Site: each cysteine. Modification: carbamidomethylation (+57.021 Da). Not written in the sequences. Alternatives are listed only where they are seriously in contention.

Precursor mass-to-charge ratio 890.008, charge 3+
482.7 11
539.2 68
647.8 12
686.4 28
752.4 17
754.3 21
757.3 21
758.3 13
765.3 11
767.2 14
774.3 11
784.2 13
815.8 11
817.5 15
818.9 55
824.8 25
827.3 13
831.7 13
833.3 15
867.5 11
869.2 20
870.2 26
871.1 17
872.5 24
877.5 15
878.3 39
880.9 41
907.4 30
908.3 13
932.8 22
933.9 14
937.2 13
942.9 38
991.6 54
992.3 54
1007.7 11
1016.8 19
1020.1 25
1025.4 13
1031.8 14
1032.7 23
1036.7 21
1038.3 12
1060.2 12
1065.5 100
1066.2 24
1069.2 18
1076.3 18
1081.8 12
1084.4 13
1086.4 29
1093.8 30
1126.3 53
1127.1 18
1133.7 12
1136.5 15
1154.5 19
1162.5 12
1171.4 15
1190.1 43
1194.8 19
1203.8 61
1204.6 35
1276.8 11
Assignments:
539.2: y5
686.4: y6 +F
757.3: y7 +A
872.5: y8 +D
754.3: y13²⁺
818.9: y14²⁺ +E
932.8: y16²⁺ +EV
1025.4: y18²⁺ +GQ
1069.2: y19²⁺ +S
1190.1: y21²⁺ +IE
1032.7: b10
1276.8: b12 +ED
991.6: b18²⁺
1065.5: b19²⁺ +F
1203.8: b22²⁺ +GGY
1020.1: y19-H3PO4²⁺
907.4: b17-H3PO4²⁺
942.9: b18-H3PO4²⁺
1133.7: y20²⁺ or a11
758.3: y7 isotope
Assignment: FAAIESGQEVEDS[+79.9663]GS[+79.9663]EDAFGGYSR, probability 98%
Mods: phosphorylation on S13 and phosphorylation on S15; Molecular formula: C106H156N28O49P2; Monoisotopic mass: 2667.0051 Da; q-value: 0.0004; Residues the ladder does not order: F1-A3, I4-E5, G7-Q8, E9-V10, S13-E16, G20-Y22, S23-R24

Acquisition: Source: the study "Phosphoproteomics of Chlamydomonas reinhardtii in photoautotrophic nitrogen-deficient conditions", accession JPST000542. Digestion protease: trypsin. Instrument | LTQ Orbitrap. Fragment tolerance: 0.5 m/z.